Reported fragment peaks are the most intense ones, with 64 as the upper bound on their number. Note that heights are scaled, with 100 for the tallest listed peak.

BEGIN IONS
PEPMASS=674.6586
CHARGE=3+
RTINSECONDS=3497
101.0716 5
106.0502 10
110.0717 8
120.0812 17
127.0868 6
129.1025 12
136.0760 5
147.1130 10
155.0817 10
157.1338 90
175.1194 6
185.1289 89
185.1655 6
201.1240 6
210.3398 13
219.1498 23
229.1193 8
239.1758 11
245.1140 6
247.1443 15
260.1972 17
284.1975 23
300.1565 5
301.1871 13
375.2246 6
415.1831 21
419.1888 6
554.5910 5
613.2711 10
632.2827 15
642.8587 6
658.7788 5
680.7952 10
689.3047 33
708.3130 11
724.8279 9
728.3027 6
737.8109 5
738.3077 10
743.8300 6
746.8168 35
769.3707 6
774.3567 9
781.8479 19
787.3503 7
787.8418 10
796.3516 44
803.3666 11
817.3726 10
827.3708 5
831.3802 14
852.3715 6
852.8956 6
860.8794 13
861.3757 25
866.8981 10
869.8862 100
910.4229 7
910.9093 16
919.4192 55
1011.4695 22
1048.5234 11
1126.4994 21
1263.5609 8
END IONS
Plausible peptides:
1. ALVFVDNHDNQRGHGAGGAS	0.99
Theoretical neutral mass: 2020.9463 Da
Precursor error: +3.8 ppm
Intensity explained: 68%
Ions assigned:
106.0502: y1 +S
419.1888: y6
613.2711: y8 +GH
769.3707: y9 +R
1126.4994: y12 +DNQ
1263.5609: y13 +H
632.2827: y13 2+
689.3047: y14 2+ +N
746.8168: y15 2+ +D
796.3516: y16 2+ +V
869.8862: y17 2+ +F
919.4192: y18 2+ +V
185.1289: b2 +AL
284.1975: b3 +V
680.7952: y14-NH3 2+
737.8109: y15-H2O 2+
738.3077: y15-NH3 2+
787.3503: y16-H2O 2+
787.8418: y16-NH3 2+
860.8794: y17-H2O 2+
861.3757: y17-NH3 2+
910.4229: y18-H2O 2+
910.9093: y18-NH3 2+
157.1338: a2
219.1498: int(VF-CO)
247.1443: int(VF)
101.0716: imm(Q)
110.0717: imm(H)
120.0812: imm(F)

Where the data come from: The sample analysed here came from Homo sapiens. The sample: material: stimulated saliva; extract: LysC and trypsin digest; method: nano-LC C18 reversed phase, Q Exactive HF, top12 DDA HCD. Frag. method: HCD.